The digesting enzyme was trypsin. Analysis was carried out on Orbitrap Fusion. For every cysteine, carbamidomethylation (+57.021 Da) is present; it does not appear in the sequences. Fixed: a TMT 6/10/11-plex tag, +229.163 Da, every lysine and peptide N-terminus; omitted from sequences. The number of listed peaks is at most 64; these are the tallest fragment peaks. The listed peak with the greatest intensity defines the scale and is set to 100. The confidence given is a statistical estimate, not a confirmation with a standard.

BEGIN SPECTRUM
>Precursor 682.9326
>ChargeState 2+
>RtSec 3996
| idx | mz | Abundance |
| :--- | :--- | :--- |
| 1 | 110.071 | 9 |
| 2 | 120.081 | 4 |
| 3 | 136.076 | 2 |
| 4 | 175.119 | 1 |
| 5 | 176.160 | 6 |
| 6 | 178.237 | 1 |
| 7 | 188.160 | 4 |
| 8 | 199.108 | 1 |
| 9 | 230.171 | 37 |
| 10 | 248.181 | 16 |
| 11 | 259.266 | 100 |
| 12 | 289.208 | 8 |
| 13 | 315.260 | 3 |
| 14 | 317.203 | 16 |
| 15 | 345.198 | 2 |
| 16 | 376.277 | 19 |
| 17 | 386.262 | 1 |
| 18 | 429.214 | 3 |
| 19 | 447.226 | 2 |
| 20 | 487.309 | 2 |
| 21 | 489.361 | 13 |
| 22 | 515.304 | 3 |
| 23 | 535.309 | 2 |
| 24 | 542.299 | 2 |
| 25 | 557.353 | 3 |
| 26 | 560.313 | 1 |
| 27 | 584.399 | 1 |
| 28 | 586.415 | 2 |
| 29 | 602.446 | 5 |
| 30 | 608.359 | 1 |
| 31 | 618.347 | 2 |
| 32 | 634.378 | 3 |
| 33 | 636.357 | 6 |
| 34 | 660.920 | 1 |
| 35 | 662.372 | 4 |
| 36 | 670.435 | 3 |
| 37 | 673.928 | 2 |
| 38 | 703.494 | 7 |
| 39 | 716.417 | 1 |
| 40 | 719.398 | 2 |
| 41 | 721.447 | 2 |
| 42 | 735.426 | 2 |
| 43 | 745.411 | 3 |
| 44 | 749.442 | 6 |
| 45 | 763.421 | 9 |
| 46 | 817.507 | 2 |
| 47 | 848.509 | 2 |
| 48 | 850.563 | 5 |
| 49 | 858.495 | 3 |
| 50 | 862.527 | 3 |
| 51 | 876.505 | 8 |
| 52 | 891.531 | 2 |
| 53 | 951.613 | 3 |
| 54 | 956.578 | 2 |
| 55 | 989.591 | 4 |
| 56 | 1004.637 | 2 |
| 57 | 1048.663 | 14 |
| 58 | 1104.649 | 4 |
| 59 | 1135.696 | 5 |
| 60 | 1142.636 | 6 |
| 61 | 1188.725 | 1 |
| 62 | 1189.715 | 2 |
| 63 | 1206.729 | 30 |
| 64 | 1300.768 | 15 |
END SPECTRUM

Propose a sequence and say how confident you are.
SPTFTIIK (almost certain, 99%)

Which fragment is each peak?
- 120.081: Imm-F
- 230.171: cleaved tag
- 289.208: a1
- 317.203: b1
- 376.277: y1
- 386.262: a2
- 447.226: internal PTFT
- 487.309: a3
- 489.361: y2
- 515.304: b3
- 560.313: internal PTFTI
- 602.446: y3
- 634.378: a4
- 662.372: b4
- 673.928: precursor-H2O(2+)
- 703.494: y4
- 735.426: a5
- 745.411: b5-H2O
- 763.421: b5
- 848.509: a6
- 850.563: y5
- 858.495: b6-H2O
- 876.505: b6
- 951.613: y6
- 989.591: b7
- 1048.663: y7

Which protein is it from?
tRNA threonylcarbamoyladenosine biosynthesis protein TsaE (tsaE, O05515), residues 60 to 67.